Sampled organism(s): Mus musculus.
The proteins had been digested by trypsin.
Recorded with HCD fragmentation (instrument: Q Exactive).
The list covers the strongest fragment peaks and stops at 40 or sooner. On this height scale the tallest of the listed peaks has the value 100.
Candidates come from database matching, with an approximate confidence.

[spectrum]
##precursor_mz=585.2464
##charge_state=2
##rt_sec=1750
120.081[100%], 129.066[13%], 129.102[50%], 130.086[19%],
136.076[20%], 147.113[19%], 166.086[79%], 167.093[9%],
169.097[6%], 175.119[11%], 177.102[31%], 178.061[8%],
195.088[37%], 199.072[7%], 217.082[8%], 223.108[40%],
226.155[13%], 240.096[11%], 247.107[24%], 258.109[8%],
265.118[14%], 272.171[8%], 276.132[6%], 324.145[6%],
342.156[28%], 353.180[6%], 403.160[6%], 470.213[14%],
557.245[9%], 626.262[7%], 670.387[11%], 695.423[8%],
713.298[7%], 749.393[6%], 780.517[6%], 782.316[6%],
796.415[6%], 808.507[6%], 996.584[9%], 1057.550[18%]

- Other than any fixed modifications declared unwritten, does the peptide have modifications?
  Negative.

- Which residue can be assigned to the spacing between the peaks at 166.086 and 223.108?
  Spacing 57.022 -> glycine (G), residue mass 57.021.

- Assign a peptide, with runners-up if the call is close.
  GHFQSSSSEGF (0.99)

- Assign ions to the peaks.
  Imm-F = 120.081; y1 = 166.086; a2 = 167.093; b2 = 195.088; SE-H2O internal = 199.072; SE internal = 217.082; y2 = 223.108; FQ internal = 276.132; b3-H2O = 324.145; b3 = 342.156; b4 = 470.213; b5 = 557.245; b6-H2O = 626.262; b7-H2O = 713.298